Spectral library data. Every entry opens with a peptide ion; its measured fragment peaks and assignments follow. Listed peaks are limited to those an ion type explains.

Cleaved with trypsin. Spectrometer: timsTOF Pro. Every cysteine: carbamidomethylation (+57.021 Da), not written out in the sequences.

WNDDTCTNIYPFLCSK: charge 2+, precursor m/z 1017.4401
    394.174 / 11% = y3
    399.128 / 2% = b3-NH3
    507.257 / 8% = y4
    531.183 / 4% = b4
    614.221 / 5% = b5-H2O
    615.203 / 7% = b5-NH3
    632.230 / 5% = b5
    654.328 / 9% = y5
    751.381 / 76% = y6
    893.313 / 5% = b7
    914.441 / 42% = y7
    989.346 / 2% = b8-H2O
    990.321 / 3% = b8-NH3
    1007.348 / 2% = b8
    1027.526 / 9% = y8
    1102.411 / 7% = b9-H2O
    1120.436 / 4% = b9
    1121.437 / 4% = b9+i
    1141.571 / 8% = y9
    1242.613 / 3% = y10
    1266.465 / 3% = b10-NH3
    1283.488 / 2% = b10
    1402.646 / 4% = y11
    2033.869 / 100% = precursor
How sure: confident, 99%

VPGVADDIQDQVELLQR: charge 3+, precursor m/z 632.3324
    416.264 / 27% = y3
    529.345 / 16% = y4
    640.378 / 17% = y5-H2O
    654.309 / 43% = b7
    658.382 / 100% = y5
    739.396 / 30% = a8
    757.458 / 54% = y6
    767.389 / 29% = b8
    868.485 / 17% = y7-NH3
    885.512 / 32% = y7
    1000.538 / 19% = y8
How sure: confident, 99%

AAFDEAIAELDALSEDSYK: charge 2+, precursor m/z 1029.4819
    385.209 / 4% = int(EAIA)
    392.145 / 3% = int(FDE)
    405.184 / 3% = b4
    506.225 / 9% = a5
    512.234 / 5% = y4
    516.211 / 6% = b5-H2O
    534.219 / 29% = b5
    587.244 / 8% = b6-H2O
    605.253 / 62% = b6
    641.274 / 7% = y5
    690.345 / 17% = a7
    700.333 / 8% = b7-H2O
    718.339 / 64% = b7
    728.307 / 44% = y6
    761.381 / 3% = a8
    771.362 / 10% = b8-H2O
    789.376 / 37% = b8
    841.387 / 17% = y7
    894.410 / 3% = y8-H2O
    912.434 / 20% = y8
    918.418 / 32% = b9
    958.448 / 10% = y17(2+)
    1027.458 / 29% = y9
    1140.552 / 30% = y10
    1146.538 / 4% = b11
    1269.584 / 32% = y11
    1330.660 / 5% = b13
    1340.625 / 58% = y12
    1453.701 / 23% = y13
    2057.948 / 100% = precursor
How sure: confident, 99%